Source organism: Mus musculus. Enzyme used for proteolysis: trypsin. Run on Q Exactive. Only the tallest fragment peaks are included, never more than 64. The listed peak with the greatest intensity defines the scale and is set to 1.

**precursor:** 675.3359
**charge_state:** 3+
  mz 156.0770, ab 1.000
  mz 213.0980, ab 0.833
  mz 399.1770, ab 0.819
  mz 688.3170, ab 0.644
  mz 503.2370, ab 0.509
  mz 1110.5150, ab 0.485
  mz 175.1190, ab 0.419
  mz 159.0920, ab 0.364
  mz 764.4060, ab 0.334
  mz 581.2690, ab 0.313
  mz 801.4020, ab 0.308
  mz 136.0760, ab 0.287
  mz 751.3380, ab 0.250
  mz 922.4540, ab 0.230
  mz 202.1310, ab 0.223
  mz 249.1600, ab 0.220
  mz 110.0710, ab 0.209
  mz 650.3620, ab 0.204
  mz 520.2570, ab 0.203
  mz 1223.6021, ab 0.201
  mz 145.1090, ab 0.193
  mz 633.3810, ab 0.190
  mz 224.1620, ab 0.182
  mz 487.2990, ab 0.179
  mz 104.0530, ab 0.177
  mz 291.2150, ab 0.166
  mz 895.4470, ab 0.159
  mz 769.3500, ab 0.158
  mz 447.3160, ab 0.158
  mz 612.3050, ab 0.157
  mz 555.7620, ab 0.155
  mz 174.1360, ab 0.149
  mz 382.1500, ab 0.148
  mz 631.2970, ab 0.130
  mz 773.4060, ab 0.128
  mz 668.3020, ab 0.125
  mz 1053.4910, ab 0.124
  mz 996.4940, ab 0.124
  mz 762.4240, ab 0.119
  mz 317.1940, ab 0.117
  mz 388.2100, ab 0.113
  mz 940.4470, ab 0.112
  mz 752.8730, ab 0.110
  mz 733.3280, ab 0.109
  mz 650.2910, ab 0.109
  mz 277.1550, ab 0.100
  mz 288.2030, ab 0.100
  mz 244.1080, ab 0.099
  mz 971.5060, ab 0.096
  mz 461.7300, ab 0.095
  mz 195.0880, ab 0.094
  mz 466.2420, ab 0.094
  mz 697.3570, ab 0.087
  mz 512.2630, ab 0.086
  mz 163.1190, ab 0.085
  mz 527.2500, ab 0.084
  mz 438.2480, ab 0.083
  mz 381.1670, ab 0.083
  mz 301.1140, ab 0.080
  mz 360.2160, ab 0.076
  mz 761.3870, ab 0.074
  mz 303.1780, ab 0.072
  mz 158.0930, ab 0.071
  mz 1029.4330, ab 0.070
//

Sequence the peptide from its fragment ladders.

The neutral mass is 2022.986 Da for the 3+ precursor at m/z 675.3359.

y ions in order from the C-terminus, measured from water plus a proton (19.018):
y1 175.1190: +156.1012 = R
y2 447.3160: +272.1970 = K(+144.10)
y? 633.3810: +186.0650 = perhaps W, or A + D, or E + G (order unknown)
y? 762.4240: +129.0430 = E
y? 922.4540: +160.0300 = C(+57.02)
y? 1053.4910: +131.0370 = M
y? 1110.5150: +57.0240 = G
y? 1223.6021: +113.0871 = L/I
Last y ion to MH+: 800.39 = an unread stretch

b series | from N-terminus | start H+ (1.007):
b1 202.1310: +201.1237 = G with the terminal +144.10
b2 388.2100: +186.0790 = W
b3 503.2370: +115.0270 = D
b4 631.2970: +128.0600 = Q
b5 688.3170: +57.0200 = G
b6 801.4020: +113.0850 = L/I
b8 971.5060: +170.1040 = perhaps A + V, or G + L/I (order unknown)

Reading, N- to C-terminus: (itraq4)-GWDQGLLGMC(cam)E{186.0650}K(itraq4)R (unresolved stretches are given as masses). Leu and Ile weigh the same, so both are written L.

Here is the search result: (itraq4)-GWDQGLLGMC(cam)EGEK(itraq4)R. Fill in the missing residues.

186.0650 = GE (calculated 186.064)
The whole peptide comes to 2022.986 Da, against 2022.986 measured.

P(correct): 99%
Fragment assignments: 104.05 (immonium M); 145.11 (cleaved tag); 158.09 (y1-NH3+); 159.09 (immonium W); 174.14 (a1+); 175.12 (y1+); 202.13 (b1+); 224.16 (y2++); 301.11 (int(DQG)); 317.19 (y4++); 360.22 (a2+); 388.21 (b2+); 447.32 (y2+); 461.73 (y6++); 503.24 (b3+); 527.25 (y7++); 555.76 (y8++); 612.31 (y9++); 631.30 (b4+); 633.38 (y4+); 688.32 (b5+); 697.36 (y11++); 752.87 (y12-NH3++); 761.39 (y12++); 762.42 (y5+); 773.41 (a6+); 801.40 (b6+); 922.45 (y6+); 971.51 (b8+); 1053.49 (y7+); 1110.52 (y8+); 1223.60 (y9+)